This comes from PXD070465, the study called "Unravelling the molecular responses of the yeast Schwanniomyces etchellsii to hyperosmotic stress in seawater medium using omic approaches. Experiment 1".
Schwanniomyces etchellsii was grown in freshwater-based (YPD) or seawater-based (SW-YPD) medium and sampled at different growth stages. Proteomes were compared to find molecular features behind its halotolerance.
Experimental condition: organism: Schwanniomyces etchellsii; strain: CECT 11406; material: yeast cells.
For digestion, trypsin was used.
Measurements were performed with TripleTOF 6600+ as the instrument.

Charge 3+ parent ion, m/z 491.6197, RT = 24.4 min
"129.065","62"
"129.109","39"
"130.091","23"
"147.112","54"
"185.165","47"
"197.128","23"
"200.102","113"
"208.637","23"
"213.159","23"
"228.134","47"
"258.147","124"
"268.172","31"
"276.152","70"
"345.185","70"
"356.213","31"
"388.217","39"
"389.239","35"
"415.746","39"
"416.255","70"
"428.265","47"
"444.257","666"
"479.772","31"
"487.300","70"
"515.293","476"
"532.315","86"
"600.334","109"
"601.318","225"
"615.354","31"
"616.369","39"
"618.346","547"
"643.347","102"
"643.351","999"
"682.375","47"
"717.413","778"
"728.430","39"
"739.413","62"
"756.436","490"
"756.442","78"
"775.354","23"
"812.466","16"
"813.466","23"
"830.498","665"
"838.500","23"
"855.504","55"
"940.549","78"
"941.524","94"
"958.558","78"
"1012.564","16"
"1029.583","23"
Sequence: RSTVAQLVQTLEK - 99%
Modifications: none | Elemental formula: C63H113N19O21 | Explained intensity: 87% | Bond coverage: 10 of 12 | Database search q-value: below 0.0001 | Stretches of unproven order: R1-S2, Q9-T10
Marked peaks:
"129.065","62" (n/a)
"129.109","39" (n/a)
"130.091","23" (n/a)
"147.112","54" (y1)
"185.165","47" (int(LV-CO))
"197.128","23" (n/a)
"200.102","113" (int(AQ))
"208.637","23" (n/a)
"213.159","23" (int(LV))
"228.134","47" (int(VQ))
"258.147","124" (b5^2)
"268.172","31" (n/a)
"276.152","70" (y2)
"345.185","70" (b3)
"356.213","31" (n/a)
"388.217","39" (n/a)
"389.239","35" (y3)
"415.746","39" (n/a)
"416.255","70" (n/a)
"428.265","47" (n/a)
"444.257","666" (b4)
"479.772","31" (n/a)
"487.300","70" (a5)
"515.293","476" (b5)
"532.315","86" (n/a)
"600.334","109" (y5-H2O)
"601.318","225" (y5-NH3)
"615.354","31" (y11^2)
"616.369","39" (n/a)
"618.346","547" (y5)
"643.347","102" (n/a)
"643.351","999" (b6)
"682.375","47" (n/a)
"717.413","778" (y6)
"728.430","39" (n/a)
"739.413","62" (b7-NH3)
"756.436","490" (b7)
"756.442","78" (n/a)
"775.354","23" (n/a)
"812.466","16" (n/a)
"813.466","23" (y7-NH3)
"830.498","665" (y7)
"838.500","23" (n/a)
"855.504","55" (b8)
"940.549","78" (y8-H2O)
"941.524","94" (y8-NH3)
"958.558","78" (y8)
"1012.564","16" (y9-NH3)
"1029.583","23" (y9)